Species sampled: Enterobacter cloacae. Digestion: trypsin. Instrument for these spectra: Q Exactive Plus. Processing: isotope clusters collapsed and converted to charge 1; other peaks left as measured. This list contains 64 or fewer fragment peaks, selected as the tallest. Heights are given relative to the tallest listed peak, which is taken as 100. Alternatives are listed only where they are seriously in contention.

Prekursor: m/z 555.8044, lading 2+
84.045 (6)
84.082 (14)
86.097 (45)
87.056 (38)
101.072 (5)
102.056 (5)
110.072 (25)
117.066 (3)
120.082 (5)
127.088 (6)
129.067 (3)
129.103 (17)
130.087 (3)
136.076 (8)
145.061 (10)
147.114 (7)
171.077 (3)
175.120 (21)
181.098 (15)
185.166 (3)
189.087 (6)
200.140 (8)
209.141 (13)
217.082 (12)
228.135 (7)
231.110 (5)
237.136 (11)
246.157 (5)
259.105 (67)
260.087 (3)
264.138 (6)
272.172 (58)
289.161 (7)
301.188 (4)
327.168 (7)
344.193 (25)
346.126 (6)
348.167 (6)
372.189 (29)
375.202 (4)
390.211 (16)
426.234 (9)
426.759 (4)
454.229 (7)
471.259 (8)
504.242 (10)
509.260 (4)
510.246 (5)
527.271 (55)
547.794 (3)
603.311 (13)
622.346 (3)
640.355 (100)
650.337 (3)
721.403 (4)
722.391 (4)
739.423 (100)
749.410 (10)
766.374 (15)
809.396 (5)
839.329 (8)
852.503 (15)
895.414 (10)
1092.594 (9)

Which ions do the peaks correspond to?
Imm-L/I: 86.10
Imm-N: 87.06
Imm-H: 110.07
a2+: 117.07
b2+: 145.06
y1+: 175.12
int NI-CO: 200.14
int NI: 228.14
a3+: 231.11
b3+: 259.11
y2+: 289.16
a4+: 344.19
b4+: 372.19
y3+: 390.21
y7++: 426.76
b5-NH3+: 454.23
b5+: 471.26
y4-H2O+: 509.26
y4-NH3+: 510.25
y4+: 527.27
y5-H2O+: 622.35
y5+: 640.36
b7+: 721.40
y6-NH3+: 722.39
y6+: 739.42
y7+: 852.50

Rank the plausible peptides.
- SGNIVLHTNR, secure

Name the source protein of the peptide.
Thioredoxin reductase (trxB, A0A156SKF2), residues 206 to 215; it is shared, with other genes numbering 6.

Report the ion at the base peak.
The peak at m/z 640.355 belongs to y5+, i.e. the last 5 residues (LHTNR), charge 1+.

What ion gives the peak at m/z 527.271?
You are looking at y4+ at m/z 527.271, which corresponds to the last 4 residues (HTNR), charge 1+.

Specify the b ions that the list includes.
b2, b3, b4, b5 and b7.